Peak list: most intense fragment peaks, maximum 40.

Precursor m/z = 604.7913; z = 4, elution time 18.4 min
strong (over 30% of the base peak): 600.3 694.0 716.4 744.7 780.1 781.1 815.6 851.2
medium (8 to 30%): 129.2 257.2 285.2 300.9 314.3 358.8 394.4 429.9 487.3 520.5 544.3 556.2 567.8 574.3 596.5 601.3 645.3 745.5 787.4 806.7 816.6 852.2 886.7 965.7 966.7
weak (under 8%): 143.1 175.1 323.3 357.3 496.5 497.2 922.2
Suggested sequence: HFAMSAAAAATAERDTTISNHSR
ID confidence: 99%
Chemical formula: C99H158N34O35S | Mass error: +0.5 ppm | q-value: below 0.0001 | From protein: Angiomotin-like protein 1 (Amotl1, Q9D4H4) | Measured neutral mass: 2415.136 Da | Residues whose order the peaks leave open: H1-F2, A3-M4, T11-T17, S19-S22
Ions assigned: 175.1 = y(1), 600.3 = y(5), 300.9 = y(5)^2, 357.3 = y(6)^2, 744.7 = y(13)^2, 780.1 = y(14)^2, 520.5 = y(14)^3, 815.6 = y(15)^2, 544.3 = y(15)^3, 851.2 = y(16)^2, 567.8 = y(16)^3, 886.7 = y(17)^2, 922.2 = y(18)^2, 965.7 = y(19)^2, 285.2 = b(2), 143.1 = b(2)^2, 487.3 = b(4), 574.3 = b(5), 645.3 = b(6), 323.3 = b(6)^2, 716.4 = b(7), 358.8 = b(7)^2, 787.4 = b(8), 394.4 = b(8)^2, 429.9 = b(9)^2, 556.2 = b(5)-H2O, 257.2 = a(2) or y(4)^2, 694.0 = y(12)^2 or b(14)^2, 601.3 = y(5) M+1

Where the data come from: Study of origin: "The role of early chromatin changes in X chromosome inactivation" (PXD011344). Sample organism: Mus musculus. The digest was prepared with trypsin. Run on Orbitrap Fusion, fragmented with HCD. Fragment masses are of low resolution, good to about 0.5 m/z.